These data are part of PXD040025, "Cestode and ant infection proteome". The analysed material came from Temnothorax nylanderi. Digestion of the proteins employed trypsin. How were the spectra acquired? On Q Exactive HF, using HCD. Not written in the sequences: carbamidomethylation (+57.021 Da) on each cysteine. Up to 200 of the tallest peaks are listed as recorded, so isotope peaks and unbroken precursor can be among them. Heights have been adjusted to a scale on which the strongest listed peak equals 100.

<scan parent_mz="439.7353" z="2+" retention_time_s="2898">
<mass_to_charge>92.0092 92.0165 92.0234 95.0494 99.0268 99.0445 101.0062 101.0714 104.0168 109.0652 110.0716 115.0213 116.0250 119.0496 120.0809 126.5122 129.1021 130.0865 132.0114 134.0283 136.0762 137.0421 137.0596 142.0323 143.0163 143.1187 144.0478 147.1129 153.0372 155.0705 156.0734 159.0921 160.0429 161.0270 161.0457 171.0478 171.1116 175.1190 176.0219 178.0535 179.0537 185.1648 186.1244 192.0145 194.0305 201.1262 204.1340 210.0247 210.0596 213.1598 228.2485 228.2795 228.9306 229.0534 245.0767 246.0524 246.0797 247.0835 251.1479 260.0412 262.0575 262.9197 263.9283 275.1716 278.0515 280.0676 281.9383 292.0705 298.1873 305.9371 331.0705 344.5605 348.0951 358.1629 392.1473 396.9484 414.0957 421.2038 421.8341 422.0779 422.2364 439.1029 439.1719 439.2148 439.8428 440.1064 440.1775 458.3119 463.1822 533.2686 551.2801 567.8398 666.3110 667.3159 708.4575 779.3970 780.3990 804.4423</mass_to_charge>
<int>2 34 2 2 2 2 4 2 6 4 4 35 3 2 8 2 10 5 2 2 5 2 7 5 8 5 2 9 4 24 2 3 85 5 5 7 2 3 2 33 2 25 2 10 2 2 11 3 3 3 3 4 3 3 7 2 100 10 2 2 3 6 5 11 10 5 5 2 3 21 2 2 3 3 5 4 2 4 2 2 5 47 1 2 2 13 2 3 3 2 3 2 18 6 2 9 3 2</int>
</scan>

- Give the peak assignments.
  imm F 120.0809 | y1-H2O 129.1021 | y1-NH3 130.0865 | y1 147.1129 | a2 185.1648 | y2-H2O 186.1244 | y2 204.1340 | b2 213.1598 | y3 275.1716 | y4 422.2364 | y5-H2O 533.2686 | y5 551.2801 | y6 666.3110 | y6 iso1 667.3159 | y7 779.3970 | y7 iso1 780.3990

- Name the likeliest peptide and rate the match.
  VLDEFAGK
Chance of being right: 0.99

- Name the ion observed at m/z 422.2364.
  The signal at m/z 422.2364 corresponds to y4, namely the last 4 residues (FAGK), charge 1+.

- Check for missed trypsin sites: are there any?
  No missed sites.

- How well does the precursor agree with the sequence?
  The calculated m/z comes out at 439.7345, for an error of +1.7 ppm.